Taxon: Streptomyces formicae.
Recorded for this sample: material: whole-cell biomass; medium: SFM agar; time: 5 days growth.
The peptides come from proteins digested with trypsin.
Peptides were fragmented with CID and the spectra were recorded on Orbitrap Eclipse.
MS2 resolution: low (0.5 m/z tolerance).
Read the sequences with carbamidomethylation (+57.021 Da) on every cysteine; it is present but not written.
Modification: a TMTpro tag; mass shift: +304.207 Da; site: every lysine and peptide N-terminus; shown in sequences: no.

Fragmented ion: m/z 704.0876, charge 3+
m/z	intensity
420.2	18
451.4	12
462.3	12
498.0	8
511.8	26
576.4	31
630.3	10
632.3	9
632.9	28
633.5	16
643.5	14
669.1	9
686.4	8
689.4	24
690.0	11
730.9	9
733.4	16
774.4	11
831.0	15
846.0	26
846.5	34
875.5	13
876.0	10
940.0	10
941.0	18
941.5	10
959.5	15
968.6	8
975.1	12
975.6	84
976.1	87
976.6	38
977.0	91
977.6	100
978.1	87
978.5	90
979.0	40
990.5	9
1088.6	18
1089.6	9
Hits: {"DKAVELITSLAWR": "99%"}
PTMs: only the fixed ones
Molecular formula: C84[13C]14H162N20[15N]4O26
Bonds covered: 9 of 12
From protein: Transcriptional regulator, TetR family (KY5_5278c, A0A291QFK6)
Position in protein: 188-200
Neutral mass: 2109.241 Da
Residues the ladder does not order: K2-A3, S9-A11
Annotated peaks: b1 (420.2); b3^2 (462.3); b4^2 (511.8); b5^2 (576.4); y5 (632.3); b6^2 (632.9); b7^2 (689.4); y6 (733.4); y12^2 (846.0); y7 (846.5); b11^2 (875.5); y8 (959.5); b12^2 (968.6); y9 (1088.6); y9 isotope (1089.6)